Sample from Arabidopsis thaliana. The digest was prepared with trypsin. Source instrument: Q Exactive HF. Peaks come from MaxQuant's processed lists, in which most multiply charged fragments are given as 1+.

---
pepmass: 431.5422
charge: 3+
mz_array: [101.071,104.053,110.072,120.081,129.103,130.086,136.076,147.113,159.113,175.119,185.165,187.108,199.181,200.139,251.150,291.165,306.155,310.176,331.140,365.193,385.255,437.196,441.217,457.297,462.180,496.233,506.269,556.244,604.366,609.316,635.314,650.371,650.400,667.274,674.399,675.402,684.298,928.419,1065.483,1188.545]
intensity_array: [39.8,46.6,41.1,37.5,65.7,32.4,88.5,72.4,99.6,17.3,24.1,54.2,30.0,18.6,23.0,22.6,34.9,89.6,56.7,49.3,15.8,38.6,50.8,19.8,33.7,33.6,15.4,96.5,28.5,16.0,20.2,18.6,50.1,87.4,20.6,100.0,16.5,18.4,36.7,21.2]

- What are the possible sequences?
  NLHMLQDMYK
ID confidence: confident

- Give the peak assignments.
  y1+ 147.11; y2+ 310.18; y3+ 441.22; y4+ 556.24; y5+ 684.30; y7+ 928.42; y8+ 1065.48; b3+ 365.19; b4+ 496.23; b5+ 609.32; y1-H2O+ 129.10; y1-NH3+ 130.09; y5-NH3+ 667.27; a2+ 200.14; LH internal 251.15; imm Q 101.07; imm M 104.05; imm H 110.07; imm Y 136.08

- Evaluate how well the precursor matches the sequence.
  We calculate m/z 431.5424, so the error is -0.4 ppm.

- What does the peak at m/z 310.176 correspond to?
  m/z 310.176 is identified as y2+, representing the last 2 residues (YK), charge 1+.